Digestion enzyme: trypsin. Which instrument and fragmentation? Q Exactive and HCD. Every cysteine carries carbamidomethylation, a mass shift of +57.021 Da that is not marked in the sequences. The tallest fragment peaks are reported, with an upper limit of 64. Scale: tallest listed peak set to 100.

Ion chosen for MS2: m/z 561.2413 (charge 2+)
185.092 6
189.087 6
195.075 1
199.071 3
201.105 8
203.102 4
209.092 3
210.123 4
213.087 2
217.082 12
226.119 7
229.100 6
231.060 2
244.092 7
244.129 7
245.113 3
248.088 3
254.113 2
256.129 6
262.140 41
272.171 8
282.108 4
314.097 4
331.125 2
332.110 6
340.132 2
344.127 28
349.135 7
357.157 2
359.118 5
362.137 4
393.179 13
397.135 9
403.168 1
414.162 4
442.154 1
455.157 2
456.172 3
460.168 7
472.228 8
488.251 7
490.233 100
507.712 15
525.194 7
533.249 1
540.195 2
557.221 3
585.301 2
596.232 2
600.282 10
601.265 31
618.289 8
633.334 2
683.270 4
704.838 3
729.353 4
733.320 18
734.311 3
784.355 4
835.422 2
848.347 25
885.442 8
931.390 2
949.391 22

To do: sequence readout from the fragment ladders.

The precursor has m/z 561.2413 and charge 2+, which gives a neutral mass of 1120.468 Da.

Take water plus a proton (19.018) as the start and read the y series from the C-terminus:
y2 262.140: +243.122 = maybe D + K, or R + S; order not shown
y3 393.179: +131.039 = M
y4 490.233: +97.054 = P
y5 618.289: +128.056 = Q
y6 733.320: +115.031 = D
y7 848.347: +115.027 = D
y8 949.391: +101.044 = T
Subtract the last y ion from the whole peptide (MH+): 172.08 = maybe A + T; order not shown

Partial sequence: (172.08 Da)TDDQPM(243.122 Da).

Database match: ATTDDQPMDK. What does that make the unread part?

Gap 172.08 -> AT (172.085)
Gap 243.122 -> DK (243.122)
The whole peptide comes to 1120.471 Da, against 1120.468 measured.

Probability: 99%
Peaks accounted for:
- int TT-H2O, 185.092
- int TD-CO, 189.087
- int TD-H2O, 199.071
- int PM-CO, 201.105
- int TT, 203.102
- int TD, 217.082
- int QP, 226.119
- int PM, 229.100
- int DD, 231.060
- int DQ, 244.092
- y2-H2O, 244.129
- y2-NH3, 245.113
- b3-H2O, 256.129
- y2, 262.140
- int TDD-H2O, 314.097
- int TDD, 332.110
- int PMD, 344.127
- int QPM, 357.157
- int DDQ, 359.118
- y3, 393.179
- int DDQP, 456.172
- int TDDQ, 460.168
- y4-H2O, 472.228
- y4, 490.233
- y5-H2O, 600.282
- y5-NH3, 601.265
- y5, 618.289
- y6, 733.320
- y7, 848.347
- y8-H2O, 931.390
- y8, 949.391